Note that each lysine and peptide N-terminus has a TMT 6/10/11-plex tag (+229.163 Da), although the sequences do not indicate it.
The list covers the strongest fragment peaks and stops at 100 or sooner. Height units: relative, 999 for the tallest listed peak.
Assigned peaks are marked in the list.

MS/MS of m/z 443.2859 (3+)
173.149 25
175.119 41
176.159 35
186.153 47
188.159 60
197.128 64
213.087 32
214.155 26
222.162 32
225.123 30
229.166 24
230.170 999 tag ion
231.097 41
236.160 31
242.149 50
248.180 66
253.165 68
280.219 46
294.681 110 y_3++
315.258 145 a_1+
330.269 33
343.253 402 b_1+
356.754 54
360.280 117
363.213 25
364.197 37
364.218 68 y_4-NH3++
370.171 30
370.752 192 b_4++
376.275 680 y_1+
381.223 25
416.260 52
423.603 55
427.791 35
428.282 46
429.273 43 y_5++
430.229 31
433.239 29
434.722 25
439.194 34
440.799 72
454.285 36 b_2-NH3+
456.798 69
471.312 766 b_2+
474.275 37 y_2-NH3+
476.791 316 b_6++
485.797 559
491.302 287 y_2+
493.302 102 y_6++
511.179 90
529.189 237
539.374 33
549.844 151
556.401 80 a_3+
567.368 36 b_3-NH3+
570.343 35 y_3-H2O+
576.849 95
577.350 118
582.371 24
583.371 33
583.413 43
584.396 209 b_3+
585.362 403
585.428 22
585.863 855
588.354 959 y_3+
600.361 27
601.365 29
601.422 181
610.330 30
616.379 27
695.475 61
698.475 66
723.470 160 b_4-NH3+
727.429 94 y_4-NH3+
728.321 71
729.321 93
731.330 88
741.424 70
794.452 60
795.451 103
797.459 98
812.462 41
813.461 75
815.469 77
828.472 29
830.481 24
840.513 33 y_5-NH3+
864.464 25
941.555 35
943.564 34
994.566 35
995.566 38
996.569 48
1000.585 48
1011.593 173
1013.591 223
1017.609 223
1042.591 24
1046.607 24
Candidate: LQLRPDK - confident, 99%
Elemental formula: C54[13C]8H108N14[15N]2O15; Error: -2.3 ppm; Explained intensity: 48%; Bond coverage: 6 of 6; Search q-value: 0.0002; Precursor neutral mass: 1326.836 Da; Order not shown by the fragments: none

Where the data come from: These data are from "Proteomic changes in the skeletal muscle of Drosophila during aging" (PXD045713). Species sampled: Drosophila melanogaster. Experimental condition: run type: fraction series; strain: w1118; material: thorax (skeletal muscle), male; mixed conditions: age 1 week and 8 weeks; fraction: 5. Digestion of the proteins employed trypsin. Spectra from Orbitrap Fusion, fragmentation method HCD.